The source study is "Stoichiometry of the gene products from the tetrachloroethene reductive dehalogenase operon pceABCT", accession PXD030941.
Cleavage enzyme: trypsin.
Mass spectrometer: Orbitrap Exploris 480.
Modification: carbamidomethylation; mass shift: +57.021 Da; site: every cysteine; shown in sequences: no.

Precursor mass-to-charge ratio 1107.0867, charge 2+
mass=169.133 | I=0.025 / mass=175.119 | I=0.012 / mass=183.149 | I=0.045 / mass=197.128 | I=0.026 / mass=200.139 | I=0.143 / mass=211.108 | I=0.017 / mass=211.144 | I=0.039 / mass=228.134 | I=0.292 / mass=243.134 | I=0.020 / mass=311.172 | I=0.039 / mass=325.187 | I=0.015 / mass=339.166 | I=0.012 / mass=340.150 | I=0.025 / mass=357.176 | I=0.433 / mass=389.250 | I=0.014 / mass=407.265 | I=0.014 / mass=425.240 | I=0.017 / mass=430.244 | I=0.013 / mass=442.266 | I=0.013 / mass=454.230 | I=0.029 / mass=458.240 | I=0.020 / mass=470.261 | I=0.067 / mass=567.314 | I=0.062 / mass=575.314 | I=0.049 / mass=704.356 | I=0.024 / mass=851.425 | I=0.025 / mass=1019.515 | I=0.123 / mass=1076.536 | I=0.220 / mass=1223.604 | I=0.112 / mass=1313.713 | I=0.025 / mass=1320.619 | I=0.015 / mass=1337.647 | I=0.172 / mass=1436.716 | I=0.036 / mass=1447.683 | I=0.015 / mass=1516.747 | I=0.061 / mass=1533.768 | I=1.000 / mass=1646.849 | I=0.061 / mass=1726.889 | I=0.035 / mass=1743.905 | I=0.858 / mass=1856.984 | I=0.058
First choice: NIEIPIPVNFGPAFEGETIR (prob. 0.99)
Molecular formula: C102H157N25O30; Theoretical neutral mass: 2212.1528 Da; Error: +2.7 ppm; Intensity explained: 97%; Cleavages seen: 15 of 19; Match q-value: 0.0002; Specificity: one end was not made by the enzyme; Order taken from the database: N1-I2, P12-A13, G16-E17, T18-I19
Peaks accounted for:
  175.119 y1
  389.250 y3
  575.314 y5
  704.356 y6
  851.425 y7
  1019.515 y9
  1076.536 y10
  1223.604 y11
  1337.647 y12
  1436.716 y13
  1533.768 y14
  1646.849 y15
  1743.905 y16
  1856.984 y17
  228.134 b2
  357.176 b3
  470.261 b4
  567.314 b5
  1320.619 y12-NH3
  1516.747 y14-NH3
  1726.889 y16-NH3
  211.108 b2-NH3
  339.166 b3-H2O
  340.150 b3-NH3
  200.139 a2
  442.266 a4
  169.133 PV-CO internal
  183.149 IP-CO internal
  197.128 PV internal
  211.144 IP internal
  243.134 IE internal
  311.172 PVN internal
  407.265 PIPV internal
  458.240 PVNF internal